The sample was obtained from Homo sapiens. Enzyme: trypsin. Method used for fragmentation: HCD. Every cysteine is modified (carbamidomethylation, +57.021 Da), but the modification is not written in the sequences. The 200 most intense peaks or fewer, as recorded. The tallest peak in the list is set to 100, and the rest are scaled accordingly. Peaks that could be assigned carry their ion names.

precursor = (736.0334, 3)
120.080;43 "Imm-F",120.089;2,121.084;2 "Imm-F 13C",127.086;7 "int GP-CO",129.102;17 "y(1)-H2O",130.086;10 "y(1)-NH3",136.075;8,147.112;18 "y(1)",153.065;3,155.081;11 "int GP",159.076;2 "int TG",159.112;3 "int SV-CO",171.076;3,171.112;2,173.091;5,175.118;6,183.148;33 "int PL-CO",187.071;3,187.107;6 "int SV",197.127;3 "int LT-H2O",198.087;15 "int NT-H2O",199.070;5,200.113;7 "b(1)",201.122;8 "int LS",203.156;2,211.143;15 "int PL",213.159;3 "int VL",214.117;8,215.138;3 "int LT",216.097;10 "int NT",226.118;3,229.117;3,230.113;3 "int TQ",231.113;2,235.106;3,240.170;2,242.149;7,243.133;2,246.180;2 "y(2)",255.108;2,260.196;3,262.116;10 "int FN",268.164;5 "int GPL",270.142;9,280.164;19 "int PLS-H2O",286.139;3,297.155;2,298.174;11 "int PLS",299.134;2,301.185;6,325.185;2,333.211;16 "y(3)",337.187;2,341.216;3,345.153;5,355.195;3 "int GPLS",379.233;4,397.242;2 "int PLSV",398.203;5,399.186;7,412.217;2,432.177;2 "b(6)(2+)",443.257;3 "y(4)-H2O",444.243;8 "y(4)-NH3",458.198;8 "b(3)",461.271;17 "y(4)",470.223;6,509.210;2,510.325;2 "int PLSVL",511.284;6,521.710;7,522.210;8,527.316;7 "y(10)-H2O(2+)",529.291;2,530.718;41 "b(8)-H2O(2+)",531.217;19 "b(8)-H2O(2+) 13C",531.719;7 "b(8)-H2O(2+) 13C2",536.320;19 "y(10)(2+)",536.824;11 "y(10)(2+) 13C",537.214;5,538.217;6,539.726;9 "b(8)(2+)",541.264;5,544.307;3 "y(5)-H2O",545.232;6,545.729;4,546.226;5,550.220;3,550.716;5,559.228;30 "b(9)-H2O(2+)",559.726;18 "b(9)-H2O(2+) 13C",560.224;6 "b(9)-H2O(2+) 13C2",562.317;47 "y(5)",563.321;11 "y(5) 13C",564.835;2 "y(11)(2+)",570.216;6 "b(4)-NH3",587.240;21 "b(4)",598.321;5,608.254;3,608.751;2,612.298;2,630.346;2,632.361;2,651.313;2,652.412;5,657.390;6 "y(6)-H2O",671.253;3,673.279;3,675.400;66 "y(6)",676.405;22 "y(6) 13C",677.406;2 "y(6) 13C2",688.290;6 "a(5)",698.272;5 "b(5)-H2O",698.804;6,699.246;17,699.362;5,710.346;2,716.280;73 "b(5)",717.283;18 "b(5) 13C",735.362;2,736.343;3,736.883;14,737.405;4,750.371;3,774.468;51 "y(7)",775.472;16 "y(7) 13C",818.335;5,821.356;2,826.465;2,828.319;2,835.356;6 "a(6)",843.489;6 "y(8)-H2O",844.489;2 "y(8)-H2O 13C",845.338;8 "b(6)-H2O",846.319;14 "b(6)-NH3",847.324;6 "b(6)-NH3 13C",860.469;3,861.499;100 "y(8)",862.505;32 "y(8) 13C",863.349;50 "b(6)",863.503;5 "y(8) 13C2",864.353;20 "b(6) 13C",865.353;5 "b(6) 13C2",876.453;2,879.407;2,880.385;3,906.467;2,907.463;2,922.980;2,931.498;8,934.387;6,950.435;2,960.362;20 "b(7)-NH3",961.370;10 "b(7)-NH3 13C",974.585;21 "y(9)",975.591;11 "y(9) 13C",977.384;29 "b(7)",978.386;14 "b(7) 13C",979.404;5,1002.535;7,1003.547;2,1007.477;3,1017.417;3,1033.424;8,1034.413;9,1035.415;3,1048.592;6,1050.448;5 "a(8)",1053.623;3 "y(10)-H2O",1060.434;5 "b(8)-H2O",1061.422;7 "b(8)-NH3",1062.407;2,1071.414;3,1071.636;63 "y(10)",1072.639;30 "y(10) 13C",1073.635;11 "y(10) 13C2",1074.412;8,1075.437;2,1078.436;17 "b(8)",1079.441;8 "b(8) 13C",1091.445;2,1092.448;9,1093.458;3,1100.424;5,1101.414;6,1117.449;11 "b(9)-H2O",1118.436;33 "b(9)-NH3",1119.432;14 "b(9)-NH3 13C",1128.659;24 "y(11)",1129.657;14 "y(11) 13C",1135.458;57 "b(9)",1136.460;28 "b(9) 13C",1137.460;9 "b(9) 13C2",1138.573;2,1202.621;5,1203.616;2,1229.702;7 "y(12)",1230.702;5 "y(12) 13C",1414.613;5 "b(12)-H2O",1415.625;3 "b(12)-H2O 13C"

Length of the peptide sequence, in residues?
Peptide length = 19 residues.

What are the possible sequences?
[Carbamyl]-REEEEFNTGPLSVLTQSVK
Confidence: almost certain
Alternatives: none found

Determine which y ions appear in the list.
y1, y2, y3, y4, y5, y6, y7, y8, y9, y10, y11 and y12.

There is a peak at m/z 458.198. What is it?
Peak at m/z 458.198, assigned b(3): the first 3 residues (REE), charge 1+.

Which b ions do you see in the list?
b1, b3, b4, b5, b6, b7, b8 and b9.